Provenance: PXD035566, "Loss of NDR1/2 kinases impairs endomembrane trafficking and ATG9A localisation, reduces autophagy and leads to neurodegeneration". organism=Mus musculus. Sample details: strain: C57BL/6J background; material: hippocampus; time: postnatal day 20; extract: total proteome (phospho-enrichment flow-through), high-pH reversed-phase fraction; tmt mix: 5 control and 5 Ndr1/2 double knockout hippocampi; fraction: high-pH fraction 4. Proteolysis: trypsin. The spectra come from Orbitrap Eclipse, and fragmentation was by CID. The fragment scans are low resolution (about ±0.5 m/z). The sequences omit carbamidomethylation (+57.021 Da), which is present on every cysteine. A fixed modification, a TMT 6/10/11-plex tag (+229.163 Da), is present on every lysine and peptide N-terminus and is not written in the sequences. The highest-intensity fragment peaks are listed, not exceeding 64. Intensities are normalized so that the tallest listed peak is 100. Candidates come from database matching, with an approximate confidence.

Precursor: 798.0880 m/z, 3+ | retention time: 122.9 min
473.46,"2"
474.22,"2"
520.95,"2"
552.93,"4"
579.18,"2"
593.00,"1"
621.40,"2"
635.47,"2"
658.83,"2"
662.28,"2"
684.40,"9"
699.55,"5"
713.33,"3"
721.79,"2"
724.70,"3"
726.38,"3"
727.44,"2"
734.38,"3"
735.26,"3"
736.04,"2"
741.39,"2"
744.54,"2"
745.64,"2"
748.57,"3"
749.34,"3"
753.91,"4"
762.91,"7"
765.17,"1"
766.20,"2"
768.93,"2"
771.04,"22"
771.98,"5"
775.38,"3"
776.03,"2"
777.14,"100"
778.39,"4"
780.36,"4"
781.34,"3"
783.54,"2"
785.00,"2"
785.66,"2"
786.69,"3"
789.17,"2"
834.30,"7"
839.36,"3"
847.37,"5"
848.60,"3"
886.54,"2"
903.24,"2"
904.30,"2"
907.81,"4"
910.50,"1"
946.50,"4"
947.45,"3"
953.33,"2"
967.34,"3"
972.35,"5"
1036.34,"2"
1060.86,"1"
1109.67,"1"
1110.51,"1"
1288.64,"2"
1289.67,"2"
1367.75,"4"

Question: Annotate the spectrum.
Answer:
* 726.38 = y5
* 839.36 = y6
* 967.34 = y7
* 886.54 = y14 2+
* 621.40 = b3
* 734.38 = b4
* 847.37 = b5
* 946.50 = b6
* 1288.64 = b9
* 713.33 = b10 2+
* 777.14 = b11 2+
* 474.22 = b2-H2O
* 727.44 = y5 13C
* 947.45 = b6 13C
* 1289.67 = b9 13C

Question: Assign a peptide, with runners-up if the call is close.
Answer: YVELIVINDHQLFEQM[Oxidation]R (prob. 0.99)

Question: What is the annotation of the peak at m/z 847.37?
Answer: At m/z 847.37 the ion is b5, which denotes the first 5 residues (YVELI), charge 1+.

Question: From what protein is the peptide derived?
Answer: Disintegrin and metalloproteinase domain-containing protein 11 (Adam11, Q9R1V4), residues 244 to 260.

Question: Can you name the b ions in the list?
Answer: b3, b4, b5, b6, b9, b10 and b11.

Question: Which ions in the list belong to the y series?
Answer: y5, y6, y7 and y14.